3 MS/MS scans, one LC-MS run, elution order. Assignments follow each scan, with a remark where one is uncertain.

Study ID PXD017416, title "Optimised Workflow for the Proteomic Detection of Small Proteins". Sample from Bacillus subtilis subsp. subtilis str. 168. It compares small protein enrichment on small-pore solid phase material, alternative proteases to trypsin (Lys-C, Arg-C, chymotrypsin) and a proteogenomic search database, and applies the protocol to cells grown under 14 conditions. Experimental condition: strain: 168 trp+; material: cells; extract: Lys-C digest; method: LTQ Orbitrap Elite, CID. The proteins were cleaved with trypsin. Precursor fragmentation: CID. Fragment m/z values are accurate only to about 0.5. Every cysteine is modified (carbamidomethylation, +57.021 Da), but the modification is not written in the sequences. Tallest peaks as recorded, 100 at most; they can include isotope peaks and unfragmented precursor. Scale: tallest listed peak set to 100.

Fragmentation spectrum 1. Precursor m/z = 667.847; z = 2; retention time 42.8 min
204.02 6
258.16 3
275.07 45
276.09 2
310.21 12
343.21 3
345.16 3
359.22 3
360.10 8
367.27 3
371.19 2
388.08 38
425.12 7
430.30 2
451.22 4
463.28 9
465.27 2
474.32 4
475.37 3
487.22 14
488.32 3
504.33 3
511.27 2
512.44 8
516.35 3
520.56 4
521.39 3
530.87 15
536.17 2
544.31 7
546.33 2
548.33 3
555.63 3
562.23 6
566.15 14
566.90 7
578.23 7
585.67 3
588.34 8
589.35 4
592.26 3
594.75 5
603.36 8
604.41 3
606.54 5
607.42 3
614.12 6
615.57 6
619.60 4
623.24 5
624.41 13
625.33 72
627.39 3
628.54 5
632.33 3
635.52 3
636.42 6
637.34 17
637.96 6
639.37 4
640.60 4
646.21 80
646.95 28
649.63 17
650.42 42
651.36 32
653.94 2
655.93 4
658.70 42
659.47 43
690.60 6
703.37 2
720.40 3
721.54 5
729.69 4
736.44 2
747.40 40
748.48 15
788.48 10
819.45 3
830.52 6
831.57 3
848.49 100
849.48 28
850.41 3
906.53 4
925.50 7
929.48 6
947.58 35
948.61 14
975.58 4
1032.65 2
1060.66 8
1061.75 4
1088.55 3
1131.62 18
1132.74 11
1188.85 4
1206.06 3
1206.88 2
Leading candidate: [Carbamyl]-CALVTGSSRGVGK - 85%; another sequence or form - 15%
Theoretical neutral mass: 1333.6772 Da
Matched intensity: 45%
Backbone bonds with an ion: 8 of 12
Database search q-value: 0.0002
Source protein: Enoyl-[acyl-carrier-protein] reductase [NADPH] FabL (fabL, P71079)
Residues: 6-18
Protein's organism: Bacillus subtilis
Identified fragments: b2 = 275.07 | y4-NH3 = 343.21 | a3 or y4 = 360.10 | b3 = 388.08 | b4 = 487.22 | b4 M+1 = 488.32 | y5 = 516.35 | y11^2+ = 530.87 | y12^2+ or b11^2+ = 566.15 | b5 = 588.34 | y6 = 603.36 | y6 M+1 = 604.41 | precursor-H2O^2+ = 658.70 | y8 = 747.40 | y8 M+1 = 748.48 | b8 = 819.45 | y9-H2O = 830.52 | y9-H2O M+1 = 831.57 | y9 = 848.49 | y9 M+1 = 849.48 | y10-H2O = 929.48 | y10 = 947.58 | y10 M+1 = 948.61 | b9 = 975.58 | y11 = 1060.66 | y11 M+1 = 1061.75 | y12 = 1131.62 | y12 M+1 = 1132.74

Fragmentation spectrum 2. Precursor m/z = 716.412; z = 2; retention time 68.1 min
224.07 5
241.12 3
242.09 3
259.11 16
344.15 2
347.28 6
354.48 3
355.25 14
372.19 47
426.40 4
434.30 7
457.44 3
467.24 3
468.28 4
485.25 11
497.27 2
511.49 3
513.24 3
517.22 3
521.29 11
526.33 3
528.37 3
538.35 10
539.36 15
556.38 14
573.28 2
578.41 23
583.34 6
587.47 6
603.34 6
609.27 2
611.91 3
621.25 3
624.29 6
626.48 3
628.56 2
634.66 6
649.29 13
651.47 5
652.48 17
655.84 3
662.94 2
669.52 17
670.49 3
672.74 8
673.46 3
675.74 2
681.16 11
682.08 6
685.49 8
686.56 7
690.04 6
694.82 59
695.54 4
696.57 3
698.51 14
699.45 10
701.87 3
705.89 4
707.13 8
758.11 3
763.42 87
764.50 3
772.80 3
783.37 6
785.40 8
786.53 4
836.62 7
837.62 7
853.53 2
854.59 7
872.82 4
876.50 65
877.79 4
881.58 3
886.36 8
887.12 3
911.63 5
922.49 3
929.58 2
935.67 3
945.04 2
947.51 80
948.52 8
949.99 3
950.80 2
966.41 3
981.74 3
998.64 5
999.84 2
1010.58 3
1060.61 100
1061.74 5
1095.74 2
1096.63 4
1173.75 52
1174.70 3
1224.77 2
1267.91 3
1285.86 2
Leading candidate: SK[Carbamyl]IIAINAGSSSLK - 90%
Theoretical neutral mass: 1430.8093 Da
Matched intensity: 68%
Backbone bonds with an ion: 12 of 13
Source protein: Acetate kinase (ackA, P37877)
Residues: 2-15
Protein's organism: Bacillus subtilis
Identified fragments: b2-H2O = 241.12 | b2 = 259.11 | a3 = 344.15 | y3 = 347.28 | b3-NH3 = 355.25 | b3 = 372.19 | y4 = 434.30 | b4-H2O = 467.24 | b4-NH3 = 468.28 | b4 = 485.25 | y5 = 521.29 | a5 = 528.37 | b5-H2O = 538.35 | b5-NH3 = 539.36 | b5 = 556.38 | y6 = 578.41 | y7 = 649.29 | b6-H2O = 651.47 | b6-NH3 = 652.48 | b6 = 669.52 | b6 M+1 = 670.49 | y13^2+ = 672.74 | y8 = 763.42 | y8 M+1 = 764.50 | b8 = 854.59 | y9 = 876.50 | b9 = 911.63 | y10-H2O = 929.58 | y10 = 947.51 | y10 M+1 = 948.52 | b10 = 998.64 | b10 M+1 = 999.84 | y11 = 1060.61 | y11 M+1 = 1061.74 | y12 = 1173.75 | y12 M+1 = 1174.70 | b13 = 1285.86

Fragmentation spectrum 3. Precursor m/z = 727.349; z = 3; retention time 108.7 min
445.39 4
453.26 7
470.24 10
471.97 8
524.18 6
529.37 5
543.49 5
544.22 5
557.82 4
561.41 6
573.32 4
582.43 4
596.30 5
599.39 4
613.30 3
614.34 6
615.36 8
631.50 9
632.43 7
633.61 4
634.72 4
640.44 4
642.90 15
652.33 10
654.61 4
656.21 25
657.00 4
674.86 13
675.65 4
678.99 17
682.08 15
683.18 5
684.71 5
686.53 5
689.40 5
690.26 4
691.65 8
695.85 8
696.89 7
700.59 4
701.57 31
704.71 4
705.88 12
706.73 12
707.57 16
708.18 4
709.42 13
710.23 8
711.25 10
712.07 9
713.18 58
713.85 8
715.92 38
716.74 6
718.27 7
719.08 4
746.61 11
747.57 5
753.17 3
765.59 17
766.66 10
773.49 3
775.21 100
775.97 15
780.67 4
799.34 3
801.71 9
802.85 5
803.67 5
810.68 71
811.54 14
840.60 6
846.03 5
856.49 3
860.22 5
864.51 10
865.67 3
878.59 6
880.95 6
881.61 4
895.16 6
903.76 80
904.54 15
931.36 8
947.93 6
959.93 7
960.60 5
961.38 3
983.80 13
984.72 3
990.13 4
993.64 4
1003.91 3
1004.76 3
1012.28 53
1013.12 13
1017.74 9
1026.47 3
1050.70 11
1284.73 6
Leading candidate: [Carbamyl]-NGCWAGETFGDLLRDRAAK - 80%; another sequence or form - 20%
Identified fragments: y4 = 445.39 | y11^2+ or b16^3+ = 631.50 | y17^3+ = 656.21 | b18^3+ = 678.99 | y12^2+ = 682.08 | b6 = 689.40 | y13^2+ = 746.61 | y14^2+ = 775.21 | y15^2+ = 810.68 | y16^2+ = 903.76 | y17^2+ = 983.80 | y18^2+ = 1012.28 | b18^2+ = 1017.74